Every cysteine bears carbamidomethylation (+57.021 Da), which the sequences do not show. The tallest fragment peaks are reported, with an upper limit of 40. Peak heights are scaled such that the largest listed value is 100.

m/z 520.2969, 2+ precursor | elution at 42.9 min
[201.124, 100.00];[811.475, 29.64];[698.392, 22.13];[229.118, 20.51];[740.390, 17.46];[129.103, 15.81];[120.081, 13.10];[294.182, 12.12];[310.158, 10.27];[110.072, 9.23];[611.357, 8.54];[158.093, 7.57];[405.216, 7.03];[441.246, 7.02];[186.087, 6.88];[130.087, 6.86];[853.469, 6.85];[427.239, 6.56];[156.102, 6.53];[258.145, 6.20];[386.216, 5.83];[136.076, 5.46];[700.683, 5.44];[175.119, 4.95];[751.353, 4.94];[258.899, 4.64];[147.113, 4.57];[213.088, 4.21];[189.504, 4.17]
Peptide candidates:
  DILSGLFFK, probability 99%
Modifications: none
Calculated monoisotopic mass: 1038.5750 Da
Intensity explained: 70%
Backbone bonds with an ion: 6 of 8
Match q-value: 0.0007
Precursor neutral mass: 1038.579 Da
Residues the ladder does not order: D1-I2, G5-L6
Annotation:
* 120.081 = Imm-F
* 129.103 = y1-H2O+
* 130.087 = y1-NH3+
* 147.113 = y1+
* 201.124 = a2+
* 229.118 = b2+
* 258.145 = LSG internal
* 294.182 = y2+
* 405.216 = SGLF internal
* 441.246 = y3+
* 611.357 = y5+
* 698.392 = y6+
* 811.475 = y7+

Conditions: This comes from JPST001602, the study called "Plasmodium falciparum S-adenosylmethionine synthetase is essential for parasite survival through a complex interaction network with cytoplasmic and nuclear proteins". Experimental condition: organism: Plasmodium falciparum; strain: NF54; extract: streptavidin pull-down of biotinylated proteins; method: nanoLC-MS/MS Orbitrap Exploris 480 DDA positive mode. Protease: trypsin. The data were collected using HCD fragmentation.